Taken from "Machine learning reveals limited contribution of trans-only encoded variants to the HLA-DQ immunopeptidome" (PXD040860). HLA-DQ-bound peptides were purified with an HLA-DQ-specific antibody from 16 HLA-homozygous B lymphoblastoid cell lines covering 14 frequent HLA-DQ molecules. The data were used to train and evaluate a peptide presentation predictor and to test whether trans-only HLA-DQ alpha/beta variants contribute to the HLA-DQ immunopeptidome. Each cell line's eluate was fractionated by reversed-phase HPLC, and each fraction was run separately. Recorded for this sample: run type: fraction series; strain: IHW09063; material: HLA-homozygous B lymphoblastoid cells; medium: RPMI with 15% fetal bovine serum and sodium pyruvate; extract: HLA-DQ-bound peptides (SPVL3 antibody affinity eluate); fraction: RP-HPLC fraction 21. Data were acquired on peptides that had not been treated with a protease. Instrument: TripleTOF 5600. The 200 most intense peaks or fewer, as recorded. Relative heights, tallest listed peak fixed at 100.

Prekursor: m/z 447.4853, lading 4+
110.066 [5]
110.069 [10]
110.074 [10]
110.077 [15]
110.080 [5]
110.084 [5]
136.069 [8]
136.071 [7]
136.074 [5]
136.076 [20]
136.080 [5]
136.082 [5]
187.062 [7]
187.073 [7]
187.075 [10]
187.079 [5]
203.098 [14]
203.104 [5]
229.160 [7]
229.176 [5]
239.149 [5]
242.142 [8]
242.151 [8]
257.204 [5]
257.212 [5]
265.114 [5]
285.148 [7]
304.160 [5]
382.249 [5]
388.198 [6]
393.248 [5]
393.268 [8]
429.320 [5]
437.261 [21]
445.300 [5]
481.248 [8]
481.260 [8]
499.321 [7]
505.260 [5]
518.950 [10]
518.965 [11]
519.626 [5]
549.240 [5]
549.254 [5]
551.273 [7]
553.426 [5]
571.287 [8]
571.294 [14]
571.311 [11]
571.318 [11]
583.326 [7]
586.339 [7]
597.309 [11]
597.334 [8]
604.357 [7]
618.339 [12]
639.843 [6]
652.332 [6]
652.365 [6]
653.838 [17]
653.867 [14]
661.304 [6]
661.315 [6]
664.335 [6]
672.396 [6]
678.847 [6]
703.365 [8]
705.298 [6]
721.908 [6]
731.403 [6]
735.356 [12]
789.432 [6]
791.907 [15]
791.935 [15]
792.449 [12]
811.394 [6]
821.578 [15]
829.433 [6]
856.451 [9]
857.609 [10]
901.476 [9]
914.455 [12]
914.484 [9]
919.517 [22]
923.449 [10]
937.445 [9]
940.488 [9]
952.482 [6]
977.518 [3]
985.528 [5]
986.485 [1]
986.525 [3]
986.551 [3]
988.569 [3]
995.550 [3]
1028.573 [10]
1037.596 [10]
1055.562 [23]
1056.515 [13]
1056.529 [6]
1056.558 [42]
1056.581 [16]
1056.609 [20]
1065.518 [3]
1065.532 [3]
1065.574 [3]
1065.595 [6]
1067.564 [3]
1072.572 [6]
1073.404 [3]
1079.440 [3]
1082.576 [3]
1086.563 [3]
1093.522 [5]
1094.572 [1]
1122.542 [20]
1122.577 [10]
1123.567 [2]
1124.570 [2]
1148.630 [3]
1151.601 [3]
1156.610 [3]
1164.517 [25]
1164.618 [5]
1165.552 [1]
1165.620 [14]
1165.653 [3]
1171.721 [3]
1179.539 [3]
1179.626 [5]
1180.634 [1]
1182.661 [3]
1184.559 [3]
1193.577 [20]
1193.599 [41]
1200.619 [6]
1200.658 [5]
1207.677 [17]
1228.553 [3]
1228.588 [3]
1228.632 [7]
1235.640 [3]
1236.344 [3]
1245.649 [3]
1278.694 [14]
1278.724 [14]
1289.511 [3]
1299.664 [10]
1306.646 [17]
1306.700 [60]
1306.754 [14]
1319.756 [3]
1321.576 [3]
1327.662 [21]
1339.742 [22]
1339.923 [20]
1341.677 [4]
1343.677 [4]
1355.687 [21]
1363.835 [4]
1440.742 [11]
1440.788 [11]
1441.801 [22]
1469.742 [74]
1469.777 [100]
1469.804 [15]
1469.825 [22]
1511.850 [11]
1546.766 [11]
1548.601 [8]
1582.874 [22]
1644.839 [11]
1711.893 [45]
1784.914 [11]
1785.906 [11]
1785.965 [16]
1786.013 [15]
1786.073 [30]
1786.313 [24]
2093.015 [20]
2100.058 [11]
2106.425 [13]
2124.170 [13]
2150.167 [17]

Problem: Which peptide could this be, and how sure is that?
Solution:
- AAVYKALSDHHIYLEG	0.99

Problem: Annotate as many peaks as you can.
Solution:
y(4)	481.248
y(6)	731.403
y(14)	1644.839
b(3)	242.151
b(6)	604.357
b(9)	919.517
b(10)	1056.558
b(11)	1193.599
b(11)++	597.309
b(12)	1306.700
b(12)++	653.838
b(13)	1469.742
b(13)++	735.356
b(14)	1582.874
b(14)++	791.935
b(15)	1711.893
b(15)++	856.451
b(15)+++	571.294
y(2)-H2O	187.073
y(10)-H2O	1165.552
b(6)-H2O	586.339
b(9)-H2O	901.476
a(10)	1028.573
a(11)	1165.620
a(12)	1278.694
int HHIY	551.273
immonium H	110.069
immonium Y	136.076
b(14)++ iso1	792.449

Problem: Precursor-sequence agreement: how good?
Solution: theoretical_mz=447.4835; error=+4.0 ppm.

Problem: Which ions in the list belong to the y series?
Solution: y4, y6 and y14.

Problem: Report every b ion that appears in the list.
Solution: b3, b6, b9, b10, b11, b12, b13, b14 and b15.

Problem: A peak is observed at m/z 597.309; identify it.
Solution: m/z 597.309 = b(11)++; the first 11 residues (AAVYKALSDHH), charge 2+.